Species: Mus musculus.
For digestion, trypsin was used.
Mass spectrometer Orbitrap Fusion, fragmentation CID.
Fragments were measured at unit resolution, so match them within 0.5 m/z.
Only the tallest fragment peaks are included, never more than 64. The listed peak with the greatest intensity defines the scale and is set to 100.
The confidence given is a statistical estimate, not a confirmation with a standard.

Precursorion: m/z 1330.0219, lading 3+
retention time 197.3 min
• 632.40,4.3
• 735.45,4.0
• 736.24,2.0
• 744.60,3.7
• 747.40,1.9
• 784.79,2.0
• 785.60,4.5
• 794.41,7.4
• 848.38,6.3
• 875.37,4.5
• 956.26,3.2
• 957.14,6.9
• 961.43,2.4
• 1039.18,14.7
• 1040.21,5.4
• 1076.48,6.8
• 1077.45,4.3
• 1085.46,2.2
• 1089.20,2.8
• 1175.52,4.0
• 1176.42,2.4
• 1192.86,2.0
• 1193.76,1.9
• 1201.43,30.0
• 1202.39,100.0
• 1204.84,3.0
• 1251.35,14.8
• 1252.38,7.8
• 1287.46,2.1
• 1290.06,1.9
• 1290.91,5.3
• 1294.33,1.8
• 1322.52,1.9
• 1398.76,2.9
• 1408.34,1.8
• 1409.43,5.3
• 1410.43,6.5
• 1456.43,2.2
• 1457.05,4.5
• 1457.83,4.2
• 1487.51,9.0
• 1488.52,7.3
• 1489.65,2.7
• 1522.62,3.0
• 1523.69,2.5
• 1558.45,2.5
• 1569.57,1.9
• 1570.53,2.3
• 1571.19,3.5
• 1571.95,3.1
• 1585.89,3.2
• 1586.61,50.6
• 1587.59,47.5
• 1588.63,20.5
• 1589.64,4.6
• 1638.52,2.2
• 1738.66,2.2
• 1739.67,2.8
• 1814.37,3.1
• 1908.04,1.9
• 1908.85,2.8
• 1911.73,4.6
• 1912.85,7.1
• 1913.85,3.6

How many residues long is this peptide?
Its length is 35 residues.

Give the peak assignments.
b13 1586.61, b13 M+1 1587.59, y22²⁺ 1201.43, y23²⁺ 1251.35, y19²⁺ 1039.18, b12 1487.51, b12 M+1 1488.52, y10 1076.48, y8 848.38, b16 1911.73, b6 875.37, y6 632.40, y10 M+1 1077.45, y11 1175.52, y14 1522.62, y16 M+1 1739.67, y14 M+1 1523.69, y9 961.43, y11 M+1 1176.42, b8 1085.46, y16 1738.66, b10 1287.46, y7 747.40, y12 1322.52

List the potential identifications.
DDK(+229.16)ESAPISDTVVPEVPQLTDLSFVDITDSSIGLR
Reliability: 99%
Competing matches: -

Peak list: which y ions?
y6, y7, y8, y9, y10, y11, y12, y14, y16, y19, y22 and y23.

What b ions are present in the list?
b6, b8, b10, b12, b13 and b16.